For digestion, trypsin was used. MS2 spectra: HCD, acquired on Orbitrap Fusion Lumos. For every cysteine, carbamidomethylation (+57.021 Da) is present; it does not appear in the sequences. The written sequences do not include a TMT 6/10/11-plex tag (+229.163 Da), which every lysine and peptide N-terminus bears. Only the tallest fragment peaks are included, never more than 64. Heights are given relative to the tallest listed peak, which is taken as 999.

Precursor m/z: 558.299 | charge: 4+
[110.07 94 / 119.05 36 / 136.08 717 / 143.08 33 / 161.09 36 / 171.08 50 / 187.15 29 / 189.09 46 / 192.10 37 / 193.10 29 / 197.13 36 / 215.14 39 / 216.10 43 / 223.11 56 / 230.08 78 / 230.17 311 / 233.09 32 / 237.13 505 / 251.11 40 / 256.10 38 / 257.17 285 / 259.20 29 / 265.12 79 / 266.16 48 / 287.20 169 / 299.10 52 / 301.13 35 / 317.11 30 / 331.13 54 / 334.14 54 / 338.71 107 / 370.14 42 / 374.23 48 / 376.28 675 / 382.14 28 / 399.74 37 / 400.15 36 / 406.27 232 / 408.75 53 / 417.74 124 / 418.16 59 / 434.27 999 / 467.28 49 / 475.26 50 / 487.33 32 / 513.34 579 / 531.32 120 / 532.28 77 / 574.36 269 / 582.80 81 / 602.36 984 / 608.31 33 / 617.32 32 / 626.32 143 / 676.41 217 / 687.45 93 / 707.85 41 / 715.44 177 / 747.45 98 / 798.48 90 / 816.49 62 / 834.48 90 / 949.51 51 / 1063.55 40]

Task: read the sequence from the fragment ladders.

The precursor sits at m/z 558.299 with charge 4+, so the neutral mass is 2229.167 Da.

y ladder from the C-terminus, baseline water + proton = 19.018:
y1 376.28: +357.26 = K(+229.16)
y2 513.34: +137.06 = H
y3 676.41: +163.07 = Y
y4 747.45: +71.04 = A
y5 834.48: +87.03 = S
y6 949.51: +115.03 = D
y7 1063.55: +114.04 = N
Step from the final y ion to the whole peptide (MH+): 1166.62 = a stretch that the mass alone does not identify

b series from the N-terminal end, starting value H+ (1.007):
b1 287.20: +286.19 = G with the terminal +229.16
b2 434.27: +147.07 = F
b3 531.32: +97.05 = P
b4 602.36: +71.04 = A
b5 715.44: +113.08 = L/I
b6 816.49: +101.05 = T

Between the cleavages of b 816.49 and y 1063.55, by the precursor mass: 351.14 = a stretch that the mass alone does not identify

These singly charged ions give only part of the sequence: GFPALT[gap 351.14]NDSAYHK. Mass does not tell L from I, so L stands for either.

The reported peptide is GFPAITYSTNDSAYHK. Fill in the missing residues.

351.14 Da is YST, whose residues add up to 351.143.
Total: 2229.147 Da calculated, 2229.167 Da from the precursor.

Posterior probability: 99%
Fragment ions: 110.07 imm. H | 136.08 imm. Y | 161.09 internal ST-CO | 171.08 internal ST-H2O | 187.15 internal IT-CO | 189.09 internal ST | 197.13 internal IT-H2O | 215.14 internal IT | 216.10 internal TN | 223.11 internal YS-CO | 230.08 internal ND | 230.17 cleaved tag | 233.09 internal YS-H2O | 237.13 internal TY-CO | 251.11 internal YS | 257.17 y2++ | 259.20 a1+ | 265.12 internal TY | 287.20 b1+ | 299.10 internal NDS-H2O | 301.13 internal YH | 317.11 internal NDS | 331.13 internal TND | 338.71 y3++ | 374.23 y4++ | 376.28 y1+ | 406.27 a2+ | 417.74 y5++ | 418.16 internal STND | 434.27 b2+ | 475.26 y6++ | 513.34 y2+ | 531.32 b3+ | 532.28 y7++ | 574.36 a4+ | 582.80 y8++ | 602.36 b4+ | 617.32 y9-H2O++ | 626.32 y9++ | 676.41 y3+ | 687.45 a5+ | 707.85 y10++ | 715.44 b5+ | 747.45 y4+ | 798.48 b6-H2O+ | 816.49 b6+ | 834.48 y5+ | 949.51 y6+ | 1063.55 y7+